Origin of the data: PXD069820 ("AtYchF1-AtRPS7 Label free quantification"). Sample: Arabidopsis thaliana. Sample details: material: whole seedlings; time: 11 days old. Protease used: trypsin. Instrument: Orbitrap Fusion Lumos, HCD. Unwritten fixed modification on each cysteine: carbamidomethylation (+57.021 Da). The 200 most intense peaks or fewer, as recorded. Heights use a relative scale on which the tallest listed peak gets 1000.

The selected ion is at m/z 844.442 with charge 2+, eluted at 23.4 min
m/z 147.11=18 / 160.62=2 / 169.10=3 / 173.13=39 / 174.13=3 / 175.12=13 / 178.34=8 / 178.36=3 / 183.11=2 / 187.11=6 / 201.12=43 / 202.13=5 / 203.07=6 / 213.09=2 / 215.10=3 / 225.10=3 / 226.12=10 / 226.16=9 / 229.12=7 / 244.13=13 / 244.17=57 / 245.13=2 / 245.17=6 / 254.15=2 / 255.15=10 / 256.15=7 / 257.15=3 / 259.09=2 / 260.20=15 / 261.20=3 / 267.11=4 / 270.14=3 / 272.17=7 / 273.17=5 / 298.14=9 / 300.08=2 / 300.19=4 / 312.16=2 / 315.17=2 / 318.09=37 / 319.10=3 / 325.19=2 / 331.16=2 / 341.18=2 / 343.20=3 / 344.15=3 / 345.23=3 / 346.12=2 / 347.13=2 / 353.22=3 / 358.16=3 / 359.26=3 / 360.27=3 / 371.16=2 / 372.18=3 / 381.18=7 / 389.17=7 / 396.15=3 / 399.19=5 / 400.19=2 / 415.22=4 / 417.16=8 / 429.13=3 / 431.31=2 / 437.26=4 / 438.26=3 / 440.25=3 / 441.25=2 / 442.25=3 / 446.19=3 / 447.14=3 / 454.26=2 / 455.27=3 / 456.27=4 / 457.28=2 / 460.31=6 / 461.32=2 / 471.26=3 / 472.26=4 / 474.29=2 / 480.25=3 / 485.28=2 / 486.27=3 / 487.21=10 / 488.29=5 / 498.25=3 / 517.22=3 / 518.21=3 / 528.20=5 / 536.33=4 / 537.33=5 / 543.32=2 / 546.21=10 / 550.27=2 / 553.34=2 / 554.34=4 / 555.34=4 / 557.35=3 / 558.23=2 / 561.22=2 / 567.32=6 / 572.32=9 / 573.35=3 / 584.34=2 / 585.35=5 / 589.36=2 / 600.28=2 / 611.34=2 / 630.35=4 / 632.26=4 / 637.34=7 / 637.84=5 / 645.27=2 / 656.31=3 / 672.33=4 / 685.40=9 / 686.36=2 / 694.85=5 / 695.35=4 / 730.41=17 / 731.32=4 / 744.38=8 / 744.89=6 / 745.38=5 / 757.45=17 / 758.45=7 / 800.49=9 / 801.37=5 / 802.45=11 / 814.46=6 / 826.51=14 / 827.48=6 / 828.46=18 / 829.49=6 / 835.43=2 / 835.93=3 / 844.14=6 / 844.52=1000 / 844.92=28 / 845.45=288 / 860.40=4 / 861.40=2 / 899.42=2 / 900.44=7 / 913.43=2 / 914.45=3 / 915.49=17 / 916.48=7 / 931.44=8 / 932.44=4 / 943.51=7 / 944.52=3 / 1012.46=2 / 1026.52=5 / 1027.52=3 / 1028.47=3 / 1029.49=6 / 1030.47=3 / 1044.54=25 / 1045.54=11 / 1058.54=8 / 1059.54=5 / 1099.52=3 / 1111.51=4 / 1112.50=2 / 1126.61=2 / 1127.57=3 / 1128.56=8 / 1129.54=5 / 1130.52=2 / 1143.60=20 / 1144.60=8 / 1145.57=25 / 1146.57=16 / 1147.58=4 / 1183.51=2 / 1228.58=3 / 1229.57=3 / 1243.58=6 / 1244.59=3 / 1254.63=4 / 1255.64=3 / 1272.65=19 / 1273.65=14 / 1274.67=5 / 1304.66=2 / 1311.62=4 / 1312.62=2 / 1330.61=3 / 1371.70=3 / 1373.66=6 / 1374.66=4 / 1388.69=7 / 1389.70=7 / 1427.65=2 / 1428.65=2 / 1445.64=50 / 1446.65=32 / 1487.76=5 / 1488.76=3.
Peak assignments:
y1	147.11
a2	173.13
a2 iso1	174.13
b2-H2O	183.11
b2	201.12
b2 iso1	202.13
y2	260.20
y2 iso1	261.20
int(PAE)	298.14
int(SDD-H2O)	300.08
b3	300.19
int(SDD)	318.09
int(SDD) iso1	319.10
int(DKS)	331.16
int(VDK)	343.20
y3	359.26
int(PAET)	399.19
b4	415.22
int(DKSD)	446.19
y4	460.31
y4 iso1	461.32
y9(2+)	472.26
int(PAETV)	498.25
b5	543.32
b11(2+)	550.27
y5	589.36
int(PAETVL)	611.34
b6	630.35
y12(2+)	637.34
y12(2+) iso1	637.84
b13-H2O(2+)	656.31
y13(2+)	694.85
y13(2+) iso1	695.35
y14(2+)	744.38
y14(2+) iso1	744.89
y14(2+) iso2	745.38
y7	757.45
y7 iso1	758.45
p-H2O(2+)	835.43
p-NH3(2+)	835.93
b8	860.40
b8 iso1	861.40
b9-H2O	913.43
b9	931.44
b9 iso1	932.44
y9	943.51
y9 iso1	944.52
y10	1058.54
y10 iso1	1059.54
b11	1099.52
y11-H2O	1127.57
y11	1145.57
y11 iso1	1146.57
y11 iso2	1147.58
b12	1228.58
b12 iso1	1229.57
b13-H2O	1311.62
b13-H2O iso1	1312.62
y13	1388.69
y13 iso1	1389.70
y14	1487.76
y14 iso1	1488.76
First choice: TVVDKSDDAPAETVLK
Assignment confidence: confident, 99%
Modified residues: none
Theoretical neutral mass: 1686.8676 Da
Cleavages seen: 13 of 15
Precursor neutral mass: 1686.869 Da